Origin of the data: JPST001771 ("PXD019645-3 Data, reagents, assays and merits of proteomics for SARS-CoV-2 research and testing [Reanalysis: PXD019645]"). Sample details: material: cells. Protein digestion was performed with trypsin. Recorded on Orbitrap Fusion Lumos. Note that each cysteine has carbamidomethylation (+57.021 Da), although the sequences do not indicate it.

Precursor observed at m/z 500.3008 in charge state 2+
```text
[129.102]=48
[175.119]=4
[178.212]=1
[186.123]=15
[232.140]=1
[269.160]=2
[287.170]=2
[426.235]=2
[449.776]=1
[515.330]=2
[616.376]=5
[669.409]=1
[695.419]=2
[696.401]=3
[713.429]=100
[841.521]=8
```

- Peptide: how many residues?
  Its length is 9 residues.

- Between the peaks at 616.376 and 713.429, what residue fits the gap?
  With a residue mass of 97.053, proline (P) matches the gap of 97.053.

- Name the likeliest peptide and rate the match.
  TGKPTNLLR (prob. 0.99)

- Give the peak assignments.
  713.429 y6 | 186.123 int. GK | 841.521 y7 | 616.376 y5 | 175.119 y1 | 696.401 y6-NH3 | 287.170 b3 | 269.160 b3-H2O | 426.235 int. PTNL | 695.419 y6-H2O | 515.330 y4 | 449.776 y8++

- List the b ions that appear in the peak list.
  b3.

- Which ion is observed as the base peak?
  What appears at m/z 713.429 is y6, namely the last 6 residues (PTNLLR), charge 1+.

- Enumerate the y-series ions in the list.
  y1, y4, y5, y6, y7 and y8.